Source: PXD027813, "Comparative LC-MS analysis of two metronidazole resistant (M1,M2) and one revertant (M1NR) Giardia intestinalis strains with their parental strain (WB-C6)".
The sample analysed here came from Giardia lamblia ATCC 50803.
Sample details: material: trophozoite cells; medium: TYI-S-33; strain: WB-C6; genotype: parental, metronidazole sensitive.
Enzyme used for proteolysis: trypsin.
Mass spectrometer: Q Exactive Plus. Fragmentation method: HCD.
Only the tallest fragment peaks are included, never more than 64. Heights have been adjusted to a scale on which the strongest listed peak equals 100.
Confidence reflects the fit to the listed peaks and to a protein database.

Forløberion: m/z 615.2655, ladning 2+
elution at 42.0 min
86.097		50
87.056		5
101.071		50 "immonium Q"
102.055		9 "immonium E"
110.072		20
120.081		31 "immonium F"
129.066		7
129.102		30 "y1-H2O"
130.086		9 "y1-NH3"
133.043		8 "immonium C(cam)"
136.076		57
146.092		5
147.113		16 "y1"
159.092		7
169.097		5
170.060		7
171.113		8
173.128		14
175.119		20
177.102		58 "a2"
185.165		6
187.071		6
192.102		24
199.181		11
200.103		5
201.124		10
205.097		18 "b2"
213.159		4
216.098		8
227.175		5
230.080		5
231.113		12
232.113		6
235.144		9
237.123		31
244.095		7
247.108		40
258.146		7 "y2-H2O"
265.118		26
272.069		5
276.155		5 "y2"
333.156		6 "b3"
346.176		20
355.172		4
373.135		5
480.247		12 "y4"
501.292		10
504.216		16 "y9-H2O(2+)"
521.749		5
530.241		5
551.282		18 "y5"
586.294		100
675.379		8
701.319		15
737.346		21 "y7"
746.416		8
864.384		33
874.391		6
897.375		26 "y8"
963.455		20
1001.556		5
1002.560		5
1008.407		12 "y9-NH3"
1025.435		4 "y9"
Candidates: {"GFQC[+57.0215]GEAGFEK": "99%"}
Modified residues: carbamidomethylation on C4
Formula: C53H76N14O18S
Monoisotopic mass: 1228.5183 Da
Cleavages seen: 7 of 10
From protein: Tubulin gamma chain (GL50803_00114218, A0A644F0Y1)
Species: Giardia intestinalis
Precursor neutral mass: 1228.516 Da
Residues whose order the peaks leave open: G1-F2, G5-E6, G8-F9